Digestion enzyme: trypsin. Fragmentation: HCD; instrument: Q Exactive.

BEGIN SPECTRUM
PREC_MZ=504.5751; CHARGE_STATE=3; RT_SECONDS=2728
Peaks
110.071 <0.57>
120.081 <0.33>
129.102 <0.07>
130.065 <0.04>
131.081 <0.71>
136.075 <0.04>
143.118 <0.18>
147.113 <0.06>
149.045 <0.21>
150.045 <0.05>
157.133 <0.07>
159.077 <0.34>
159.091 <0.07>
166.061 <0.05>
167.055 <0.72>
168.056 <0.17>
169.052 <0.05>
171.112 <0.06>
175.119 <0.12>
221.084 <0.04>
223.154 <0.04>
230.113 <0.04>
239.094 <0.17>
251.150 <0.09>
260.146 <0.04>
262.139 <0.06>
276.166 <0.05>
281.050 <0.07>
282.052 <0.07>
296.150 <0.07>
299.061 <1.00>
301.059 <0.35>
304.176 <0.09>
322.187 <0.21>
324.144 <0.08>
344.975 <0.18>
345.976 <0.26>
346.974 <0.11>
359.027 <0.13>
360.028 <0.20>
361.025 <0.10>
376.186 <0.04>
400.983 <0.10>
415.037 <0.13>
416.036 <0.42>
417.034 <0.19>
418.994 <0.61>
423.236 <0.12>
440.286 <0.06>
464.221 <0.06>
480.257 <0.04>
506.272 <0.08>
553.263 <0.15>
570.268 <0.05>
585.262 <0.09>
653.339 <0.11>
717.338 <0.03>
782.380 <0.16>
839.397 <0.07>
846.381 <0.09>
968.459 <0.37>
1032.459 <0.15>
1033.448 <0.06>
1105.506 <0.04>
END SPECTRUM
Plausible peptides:
* SAALHWEFM[Oxidation]FTR - almost certain
Modified residues: oxidation on M9; Chemical formula: C70H98N18O18S; Mass error: +0.5 ppm; Intensity explained: 37%; Cleavages seen: 10 of 11; Measured neutral mass: 1510.703 Da
Assigned peaks: [(110.071, "imm. H"), (120.081, "imm. F"), (131.081, "a2"), (159.077, "b2"), (159.091, "imm. W"), (175.119, "y1"), (230.113, "b3"), (276.166, "y2"), (322.187, "ALH internal"), (423.236, "y3"), (480.257, "b5"), (506.272, "y4-CH4SO"), (553.263, "y8-CH4SO 2+"), (570.268, "y4"), (585.262, "y8 2+"), (653.339, "y5-CH4SO"), (717.338, "y5"), (782.380, "y6-CH4SO"), (846.381, "y6"), (968.459, "y7-CH4SO"), (1032.459, "y7")]